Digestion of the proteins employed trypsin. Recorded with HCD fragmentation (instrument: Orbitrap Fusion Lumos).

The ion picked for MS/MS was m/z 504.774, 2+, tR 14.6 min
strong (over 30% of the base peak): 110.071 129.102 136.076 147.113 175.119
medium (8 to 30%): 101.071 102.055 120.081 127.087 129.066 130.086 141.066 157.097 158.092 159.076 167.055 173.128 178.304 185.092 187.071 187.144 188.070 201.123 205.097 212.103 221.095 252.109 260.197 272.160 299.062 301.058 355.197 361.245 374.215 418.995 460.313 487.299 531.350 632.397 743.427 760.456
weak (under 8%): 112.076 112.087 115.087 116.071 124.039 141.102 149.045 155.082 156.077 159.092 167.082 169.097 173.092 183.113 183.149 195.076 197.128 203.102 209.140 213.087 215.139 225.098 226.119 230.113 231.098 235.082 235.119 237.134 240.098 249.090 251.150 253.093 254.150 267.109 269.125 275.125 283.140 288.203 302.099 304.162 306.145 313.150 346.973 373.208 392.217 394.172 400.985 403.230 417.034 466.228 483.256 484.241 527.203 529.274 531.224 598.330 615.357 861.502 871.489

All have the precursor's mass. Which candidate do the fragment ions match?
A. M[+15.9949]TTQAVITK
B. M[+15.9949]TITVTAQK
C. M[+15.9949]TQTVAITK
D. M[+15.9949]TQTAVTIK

Answer: D
The number of matched b and y ions is 7 for A, 4 for B, 7 for C and 9 for D.

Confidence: confident
Identified fragments: 101.071 -> immonium Q | 129.102 -> y1-H2O | 130.086 -> y1-NH3 | 147.113 -> y1 | 185.092 -> b2-CH4SO | 221.095 -> a2 | 249.090 -> b2 | 260.197 -> y2 | 313.150 -> b3-CH4SO | 361.245 -> y3 | 460.313 -> y4 | 531.224 -> b5-H2O | 531.350 -> y5 | 632.397 -> y6 | 743.427 -> y7-NH3 | 760.456 -> y7 | 861.502 -> y8